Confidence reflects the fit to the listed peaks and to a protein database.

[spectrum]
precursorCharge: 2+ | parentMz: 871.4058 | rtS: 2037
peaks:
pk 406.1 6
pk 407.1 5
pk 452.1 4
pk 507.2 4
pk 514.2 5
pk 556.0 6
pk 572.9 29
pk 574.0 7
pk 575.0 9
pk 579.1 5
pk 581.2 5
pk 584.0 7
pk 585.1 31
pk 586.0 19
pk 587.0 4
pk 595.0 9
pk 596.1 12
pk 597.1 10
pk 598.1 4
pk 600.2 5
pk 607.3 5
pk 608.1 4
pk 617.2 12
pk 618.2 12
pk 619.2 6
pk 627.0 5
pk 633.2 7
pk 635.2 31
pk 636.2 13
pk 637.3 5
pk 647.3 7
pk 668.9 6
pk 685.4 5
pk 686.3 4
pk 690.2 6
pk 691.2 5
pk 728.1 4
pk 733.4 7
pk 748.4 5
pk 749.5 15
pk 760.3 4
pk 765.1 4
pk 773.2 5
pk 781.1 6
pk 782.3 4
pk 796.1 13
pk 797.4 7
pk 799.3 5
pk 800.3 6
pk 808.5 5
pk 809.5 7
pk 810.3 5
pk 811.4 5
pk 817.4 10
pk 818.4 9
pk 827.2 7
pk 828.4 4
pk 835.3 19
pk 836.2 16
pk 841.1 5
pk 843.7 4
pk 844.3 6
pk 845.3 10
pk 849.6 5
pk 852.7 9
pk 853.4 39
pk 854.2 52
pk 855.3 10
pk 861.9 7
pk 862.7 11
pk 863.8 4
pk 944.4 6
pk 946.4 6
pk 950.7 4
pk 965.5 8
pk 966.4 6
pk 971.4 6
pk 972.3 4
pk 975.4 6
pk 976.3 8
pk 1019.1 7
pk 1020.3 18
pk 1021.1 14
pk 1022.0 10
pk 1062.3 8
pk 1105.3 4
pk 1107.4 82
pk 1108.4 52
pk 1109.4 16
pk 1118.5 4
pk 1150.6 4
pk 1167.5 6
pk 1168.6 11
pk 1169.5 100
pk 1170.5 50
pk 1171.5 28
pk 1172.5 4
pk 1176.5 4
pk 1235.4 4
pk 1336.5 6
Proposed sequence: IYETQPDVYNNTER (0.90)
Modifications: none
Molecular formula: C75H112N20O28
Calculated monoisotopic mass: 1740.7955 Da
Mass error: +0.9 ppm
Share of listed intensity explained: 22%
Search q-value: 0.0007
Fragment ions:
633.2 y5+
796.1 y6+
1107.4 y9+
1336.5 y11+
406.1 b3+
507.2 b4+
635.2 b5+
946.4 b8+
617.2 b5-H2O+
607.3 a5+
618.2 b5-NH3+ or y10++
636.2 b5+ isotope
1108.4 y9+ isotope

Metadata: Enzyme: trypsin. Fragmentation mode: CID. Fragment masses are of low resolution, good to about 0.5 m/z.